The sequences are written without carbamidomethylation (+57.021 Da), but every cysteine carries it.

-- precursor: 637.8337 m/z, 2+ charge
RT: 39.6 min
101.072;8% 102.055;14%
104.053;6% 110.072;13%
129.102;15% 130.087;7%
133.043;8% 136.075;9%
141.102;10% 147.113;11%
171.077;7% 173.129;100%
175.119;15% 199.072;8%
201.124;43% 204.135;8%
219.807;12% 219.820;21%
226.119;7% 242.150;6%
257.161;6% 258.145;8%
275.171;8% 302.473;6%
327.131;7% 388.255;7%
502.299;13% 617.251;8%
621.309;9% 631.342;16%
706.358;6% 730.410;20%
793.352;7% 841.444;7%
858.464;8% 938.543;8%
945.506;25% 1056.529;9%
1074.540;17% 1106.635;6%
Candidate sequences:
  SLESQVENLQK - near certain
Modified residues: none
Precursor error: +1.1 ppm
Matched intensity: 65%
Bond coverage: 9 of 10
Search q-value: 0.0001
Protein match: Nucleoprotein TPR (TPR, P12270)
Location: 1492-1502
Taxon: Homo sapiens
Measured neutral mass: 1273.653 Da
Order taken from the database: S1-L2
Explained peaks:
- y1, 147.113
- y2, 275.171
- y3, 388.255
- y4, 502.299
- y5, 631.342
- y6, 730.410
- y7, 858.464
- y8, 945.506
- y9, 1074.540
- b2, 201.124
- y1-H2O, 129.102
- y1-NH3, 130.087
- y2-H2O, 257.161
- y2-NH3, 258.145
- y7-NH3, 841.444
- y9-H2O, 1056.529
- a2, 173.129
- internal LQ, 242.150
- imm. Q, 101.072
- imm. E, 102.055

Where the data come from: The sample comes from Homo sapiens. Peptides were produced with trypsin as the protease. Instrument: Q Exactive.